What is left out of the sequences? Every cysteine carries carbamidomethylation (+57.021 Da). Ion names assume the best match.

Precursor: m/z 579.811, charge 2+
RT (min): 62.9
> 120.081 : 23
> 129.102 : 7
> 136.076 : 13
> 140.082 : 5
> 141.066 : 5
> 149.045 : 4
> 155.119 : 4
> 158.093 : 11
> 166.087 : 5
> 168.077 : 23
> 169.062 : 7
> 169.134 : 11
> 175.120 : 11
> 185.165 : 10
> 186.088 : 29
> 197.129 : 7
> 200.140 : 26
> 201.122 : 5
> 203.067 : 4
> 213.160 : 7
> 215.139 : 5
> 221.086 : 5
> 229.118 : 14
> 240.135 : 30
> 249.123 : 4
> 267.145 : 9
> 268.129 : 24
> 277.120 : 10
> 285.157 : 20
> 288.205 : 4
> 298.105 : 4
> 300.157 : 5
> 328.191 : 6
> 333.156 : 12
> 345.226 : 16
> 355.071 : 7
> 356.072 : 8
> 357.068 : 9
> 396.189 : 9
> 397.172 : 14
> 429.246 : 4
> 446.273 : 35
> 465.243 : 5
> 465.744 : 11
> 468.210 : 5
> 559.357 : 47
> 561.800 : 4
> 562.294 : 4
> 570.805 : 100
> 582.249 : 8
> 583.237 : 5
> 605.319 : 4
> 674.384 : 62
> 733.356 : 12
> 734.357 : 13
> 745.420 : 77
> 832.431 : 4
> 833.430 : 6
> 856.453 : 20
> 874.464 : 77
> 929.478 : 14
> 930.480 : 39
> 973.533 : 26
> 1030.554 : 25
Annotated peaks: 158.093 a2; 168.077 b2-H2O; 169.062 b2-NH3; 175.120 y1; 186.088 b2; 197.129 int IT-H2O; 201.122 int VE-CO; 215.139 int IT; 229.118 int VE; 267.145 b3-H2O; 268.129 b3-NH3; 285.157 b3; 288.205 y2; 300.157 int VEA; 345.226 y3; 396.189 b4-H2O; 397.172 b4-NH3; 429.246 y4-NH3; 446.273 y4; 468.210 b5-NH3; 559.357 y5; 570.805 parent-H2O²⁺; 582.249 b6-H2O; 583.237 b6-NH3; 674.384 y6; 745.420 y7; 856.453 y8-H2O; 874.464 y8; 973.533 y9; 1030.554 y10
Rank 1: QGVEADITGLR - high, 99%
Modifications: none
Elemental formula: C48H83N15O18
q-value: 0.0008
Precursor neutral mass: 1157.607 Da

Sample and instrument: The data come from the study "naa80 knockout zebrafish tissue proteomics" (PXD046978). Organism(s): Danio rerio. Experimental condition: material: gut; genotype: wild type. Protease used: trypsin. Instrument = Orbitrap Exploris 480; fragmentation = HCD.